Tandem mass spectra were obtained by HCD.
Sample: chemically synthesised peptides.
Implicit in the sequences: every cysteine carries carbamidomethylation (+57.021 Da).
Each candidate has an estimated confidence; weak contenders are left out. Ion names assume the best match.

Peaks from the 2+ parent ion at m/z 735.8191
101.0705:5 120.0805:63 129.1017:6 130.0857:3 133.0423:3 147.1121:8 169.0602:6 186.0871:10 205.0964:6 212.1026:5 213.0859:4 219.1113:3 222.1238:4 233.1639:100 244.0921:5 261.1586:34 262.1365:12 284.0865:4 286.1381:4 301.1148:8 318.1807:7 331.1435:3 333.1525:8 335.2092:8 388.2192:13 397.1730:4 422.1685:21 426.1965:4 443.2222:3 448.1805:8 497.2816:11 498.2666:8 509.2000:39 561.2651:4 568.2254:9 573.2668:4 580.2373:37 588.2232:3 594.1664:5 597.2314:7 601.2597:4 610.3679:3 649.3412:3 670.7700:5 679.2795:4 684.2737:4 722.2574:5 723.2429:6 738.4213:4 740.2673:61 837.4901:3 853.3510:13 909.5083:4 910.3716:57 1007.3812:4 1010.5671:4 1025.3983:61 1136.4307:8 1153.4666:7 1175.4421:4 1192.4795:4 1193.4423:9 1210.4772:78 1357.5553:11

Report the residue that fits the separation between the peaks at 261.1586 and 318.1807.
Here the gap is 57.0221, a match for glycine (G) with its residue mass of 57.0215.

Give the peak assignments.
147.1121: y1, 262.1365: y2, 422.1685: y3, 509.2000: y4, 580.2373: y5, 740.2673: y6, 853.3510: y7, 910.3716: y8, 1025.3983: y9, 1153.4666: y10, 1210.4772: y11, 1357.5553: y12, 679.2795: y12++, 261.1586: b2, 318.1807: b3, 561.2651: b5, 129.1017: y1-H2O, 130.0857: y1-NH3, 722.2574: y6-H2O, 723.2429: y6-NH3, 1007.3812: y9-H2O, 1136.4307: y10-NH3, 568.2254: y10-H2O++, 1193.4423: y11-NH3, 597.2314: y11-NH3++, 670.7700: y12-NH3++, 601.2597: b6-NH3, 1192.4795: b11-NH3, 233.1639: a2, 186.0871: int(GQ), 205.0964: int(FG), 244.0921: int(QD), 286.1381: int(DGL), 301.1148: int(GQD), 331.1435: int(GLC), 333.1525: int(FGQ), 448.1805: int(FGQD), 101.0705: immonium Q, 120.0805: immonium F, 133.0423: immonium C(cam)

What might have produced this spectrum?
{"LFGQDGLCASCDK": "99%"}